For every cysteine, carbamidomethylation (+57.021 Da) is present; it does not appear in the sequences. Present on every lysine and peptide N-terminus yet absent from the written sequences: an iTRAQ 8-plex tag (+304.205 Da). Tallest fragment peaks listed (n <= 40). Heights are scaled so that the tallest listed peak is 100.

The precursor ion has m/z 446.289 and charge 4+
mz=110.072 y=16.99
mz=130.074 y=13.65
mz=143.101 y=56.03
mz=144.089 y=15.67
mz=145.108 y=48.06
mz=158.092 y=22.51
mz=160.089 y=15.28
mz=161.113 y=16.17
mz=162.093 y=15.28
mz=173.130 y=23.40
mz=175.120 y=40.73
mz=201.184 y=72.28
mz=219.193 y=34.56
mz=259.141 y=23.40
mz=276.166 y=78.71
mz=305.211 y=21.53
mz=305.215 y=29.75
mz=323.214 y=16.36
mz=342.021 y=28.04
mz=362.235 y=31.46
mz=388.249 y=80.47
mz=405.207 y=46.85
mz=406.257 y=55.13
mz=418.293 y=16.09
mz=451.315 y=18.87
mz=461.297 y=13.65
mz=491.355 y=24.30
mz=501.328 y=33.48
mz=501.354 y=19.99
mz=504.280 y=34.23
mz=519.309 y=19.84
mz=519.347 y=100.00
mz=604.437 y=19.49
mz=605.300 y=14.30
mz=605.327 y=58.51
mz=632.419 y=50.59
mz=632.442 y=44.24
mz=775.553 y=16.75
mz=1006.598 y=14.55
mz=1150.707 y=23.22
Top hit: TLLIKTVETR
How sure: almost certain
Modified residues: only the fixed ones
Elemental formula: C66[13C]14H144N20[15N]2O22
Calculated mass: 1781.1236 Da
Source protein: Vimentin (Vim, P20152)
Protein positions: 441-450
Stretches of unproven order: none
Explained peaks:
130.07  y2-17^2+
158.09  y1-17
175.12  y1
259.14  y2-17
276.17  y2
305.21  intact tag
405.21  y3
406.26  b1
491.36  a2
501.33  b2-18
504.28  y4
519.31  y6^2+
519.35  b2
604.44  a3
605.33  y5
632.42  b3
1150.71  y7

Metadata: The material is from Mus musculus. Sample conditions: material: cultured fibroblast cells; time: 24 h treatment; medium: DMEM with 10% fetal bovine serum; mixed in run: normal NIH-3T3 and Ras-transformed NIH-3T3 cells treated with vehicle (DMSO), geldanamycin, PU-H71 or pochoxime A. Digested with trypsin. The instrument used was TripleTOF 5600.